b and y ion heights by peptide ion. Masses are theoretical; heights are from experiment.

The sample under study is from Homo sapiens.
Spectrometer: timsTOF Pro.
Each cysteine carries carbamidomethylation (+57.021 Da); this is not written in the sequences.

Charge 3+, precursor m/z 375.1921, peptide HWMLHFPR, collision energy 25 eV
272.172 22 y2
278.653 43 y4++
324.146 31 b2
419.240 100 y3
455.186 36 b3
556.299 28 y4
568.270 21 b4
669.383 31 y5
800.424 27 y6

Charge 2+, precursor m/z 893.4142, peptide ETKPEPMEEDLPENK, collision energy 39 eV
261.156 55 y2
359.193 48 b3
456.245 40 b4
487.251 53 y4
585.288 30 b5
600.335 100 y5
682.341 42 b6
715.362 17 y6
813.381 76 b7
844.405 19 y7
1104.488 19 y9
1186.493 41 b10
1201.541 11 y10
1299.577 20 b11
1427.636 20 y12

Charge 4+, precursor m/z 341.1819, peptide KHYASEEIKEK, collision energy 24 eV
276.155 75 y2
294.150 100 b5++
388.213 43 y6++
404.250 55 y3
429.224 46 b3
517.334 39 y4
587.294 48 b5
646.377 48 y5
716.336 65 b6

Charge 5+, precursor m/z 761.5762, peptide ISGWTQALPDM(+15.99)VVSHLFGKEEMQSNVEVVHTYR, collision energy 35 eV
258.145 14 b3
288.648 25 y4++
338.182 24 y2
387.716 69 y6++
439.230 37 y3
444.224 68 b4
501.772 78 y8++
545.272 69 b5
576.289 100 y4
602.309 12 y10++
666.339 82 y11++
673.330 13 b6
675.357 90 y5
744.367 14 b7
774.426 24 y6
857.452 44 b8
876.443 41 b16++
903.468 85 y7
949.977 42 b17++
953.460 24 y16++
978.488 24 b18++
1002.537 41 y8
1026.994 53 y17++
1069.531 48 b10
1116.580 68 y9
1171.578 12 b21++
1203.612 25 y10
1474.208 11 y25++

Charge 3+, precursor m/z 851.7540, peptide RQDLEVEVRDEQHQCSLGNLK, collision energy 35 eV
400.194 78 b3
431.261 56 y4
544.345 70 y5
642.321 27 b5
685.339 100 b11++
749.368 79 b12++
791.408 62 y7
817.898 38 b13++
842.415 16 y14++
1077.534 74 y18++
1147.533 34 b19++
1184.584 56 y10
1199.077 71 y20++

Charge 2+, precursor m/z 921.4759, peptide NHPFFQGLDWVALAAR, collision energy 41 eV
252.109 100 b2
349.162 47 b3
496.230 29 b4
501.314 27 y5
600.383 66 y6
643.299 91 b5
771.357 47 b6
786.462 96 y7
828.379 53 b7
901.489 46 y8
1199.653 60 y11
1242.569 11 b10
1346.722 66 y12

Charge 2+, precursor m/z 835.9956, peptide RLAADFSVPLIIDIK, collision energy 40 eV
260.197 49 y2
375.224 68 y3
488.308 100 y4
527.294 85 b5
601.392 21 y5
811.529 47 y7
860.462 38 b8
1070.599 53 b10
1183.683 49 b11
1524.878 19 b14

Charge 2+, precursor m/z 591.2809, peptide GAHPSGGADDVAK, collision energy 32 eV
218.150 16 y2
266.125 100 b3
317.218 22 y3
363.178 9 b4
432.245 84 y4
450.210 35 b5
507.231 32 b6
547.272 57 y5
618.309 14 y6
635.290 9 b8
675.331 16 y7
732.352 19 y8
750.317 53 b9
819.384 50 y9
865.344 61 b10
916.437 61 y10
964.412 40 b11
1035.449 33 b12

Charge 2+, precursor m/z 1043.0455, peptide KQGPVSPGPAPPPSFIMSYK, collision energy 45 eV
310.176 56 y2
397.208 87 y3
411.235 100 b4
510.303 12 b5
528.249 55 y4
641.333 61 y5
788.401 40 y6
1237.629 66 y11